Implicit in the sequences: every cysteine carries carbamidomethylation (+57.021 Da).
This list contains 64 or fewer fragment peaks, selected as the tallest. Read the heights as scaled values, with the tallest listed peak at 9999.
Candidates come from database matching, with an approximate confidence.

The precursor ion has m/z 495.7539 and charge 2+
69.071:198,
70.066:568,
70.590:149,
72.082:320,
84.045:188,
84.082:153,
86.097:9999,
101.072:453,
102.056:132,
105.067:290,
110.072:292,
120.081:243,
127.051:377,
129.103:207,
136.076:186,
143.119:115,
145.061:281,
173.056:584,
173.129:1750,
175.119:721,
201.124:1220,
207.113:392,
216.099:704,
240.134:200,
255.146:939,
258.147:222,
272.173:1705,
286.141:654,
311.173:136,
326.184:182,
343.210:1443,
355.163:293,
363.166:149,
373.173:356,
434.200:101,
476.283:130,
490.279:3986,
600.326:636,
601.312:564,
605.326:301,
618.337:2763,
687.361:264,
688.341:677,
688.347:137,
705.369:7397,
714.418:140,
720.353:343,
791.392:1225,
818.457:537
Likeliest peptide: GDISQFAPR 99%
PTMs: none
Calculated mass: 989.4930 Da
Precursor error: +0.2 ppm
Cleavages seen: 7 of 8
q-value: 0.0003
Protein's organism: Enterobacter cloacae
Order not shown by the fragments: G1-D2
Assignments: immonium P (70.066), immonium Q-NH3 (84.045), immonium L/I (86.097), immonium Q (101.072), immonium F (120.081), a2 (145.061), b2 (173.056), internal-IS-CO (173.129), y1 (175.119), internal-IS (201.124), internal-SQ (216.099), y2-NH3 (255.146), a3 (258.147), y2 (272.173), b3 (286.141), y3-NH3 (326.184), y3 (343.210), b4-H2O (355.163), internal-SQF (363.166), b4 (373.173), y4 (490.279), y5-NH3 (601.312), y5 (618.337), y6-H2O (687.361), y6-NH3 (688.341), y6 (705.369), y7 (818.457)

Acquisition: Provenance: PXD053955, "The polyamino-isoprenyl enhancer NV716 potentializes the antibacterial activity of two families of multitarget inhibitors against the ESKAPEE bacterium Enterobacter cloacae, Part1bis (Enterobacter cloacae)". Derived from Enterobacter cloacae. The sample: strain: ATCC 23355; material: cell lysate; extract: streptavidin enrichment of click-labelled proteins. The proteins had been digested by trypsin. Measurements were performed with Q Exactive Plus as the instrument. Fragments with a clear isotope pattern were recalculated as singly charged ions.